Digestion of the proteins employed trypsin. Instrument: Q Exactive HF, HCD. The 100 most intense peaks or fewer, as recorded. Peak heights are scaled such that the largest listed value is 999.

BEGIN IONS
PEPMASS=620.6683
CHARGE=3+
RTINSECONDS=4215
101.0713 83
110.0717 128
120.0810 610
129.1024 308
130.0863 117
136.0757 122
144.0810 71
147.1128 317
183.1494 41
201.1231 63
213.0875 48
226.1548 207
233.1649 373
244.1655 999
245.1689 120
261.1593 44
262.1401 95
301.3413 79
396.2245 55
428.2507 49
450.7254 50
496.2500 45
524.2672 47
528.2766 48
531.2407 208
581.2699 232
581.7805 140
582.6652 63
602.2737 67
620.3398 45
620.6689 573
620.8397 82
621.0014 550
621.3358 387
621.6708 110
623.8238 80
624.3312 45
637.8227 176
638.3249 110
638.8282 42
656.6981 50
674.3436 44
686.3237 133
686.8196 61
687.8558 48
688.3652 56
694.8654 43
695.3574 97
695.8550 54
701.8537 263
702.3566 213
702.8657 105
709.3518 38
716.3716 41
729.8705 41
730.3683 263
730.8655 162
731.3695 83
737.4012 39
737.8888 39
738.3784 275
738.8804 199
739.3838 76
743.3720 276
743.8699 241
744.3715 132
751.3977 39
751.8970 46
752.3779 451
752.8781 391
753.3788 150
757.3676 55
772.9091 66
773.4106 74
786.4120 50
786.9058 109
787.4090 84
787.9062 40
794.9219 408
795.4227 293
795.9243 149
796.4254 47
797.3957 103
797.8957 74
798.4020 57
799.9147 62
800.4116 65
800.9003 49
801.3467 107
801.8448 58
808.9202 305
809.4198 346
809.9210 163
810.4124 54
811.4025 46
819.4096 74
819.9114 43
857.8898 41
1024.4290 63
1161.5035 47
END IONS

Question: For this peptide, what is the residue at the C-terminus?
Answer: That is lysine (K).

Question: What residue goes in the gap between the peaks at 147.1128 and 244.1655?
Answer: It works out to 97.0527, which fits proline (P) (residue mass 97.0528).

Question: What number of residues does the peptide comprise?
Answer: Residues: 15.

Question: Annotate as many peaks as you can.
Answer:
- Imm-Q, 101.0713
- Imm-F, 120.0810
- y1-H2O, 129.1024
- y1-NH3, 130.0863
- y1, 147.1128
- y2-H2O, 226.1548
- y2, 244.1655
- y2 isotope, 245.1689
- b7++, 450.7254
- b8++, 524.2672
- parent+++, 620.6689
- parent+++ isotope, 621.0014
- parent+++ 2nd isotope, 621.3358
- parent+++ 3rd isotope, 621.6708
- b10++, 637.8227
- b10++ isotope, 638.3249
- b10++ 2nd isotope, 638.8282
- b11++, 701.8537
- b11++ isotope, 702.3566
- b12-H2O++, 743.3720
- b12-H2O++ isotope, 743.8699
- b12-H2O++ 2nd isotope, 744.3715
- b12++, 752.3779
- b12++ isotope, 752.8781
- b12++ 2nd isotope, 753.3788
- y13-NH3++, 786.4120
- b13-H2O++, 799.9147
- b13-H2O++ isotope, 800.4116
- b13++, 808.9202
- b13++ isotope, 809.4198
- b13++ 2nd isotope, 809.9210

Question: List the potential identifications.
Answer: DRRNMVQFNLQTLPK (secure)

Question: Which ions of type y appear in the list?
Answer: y1 and y2.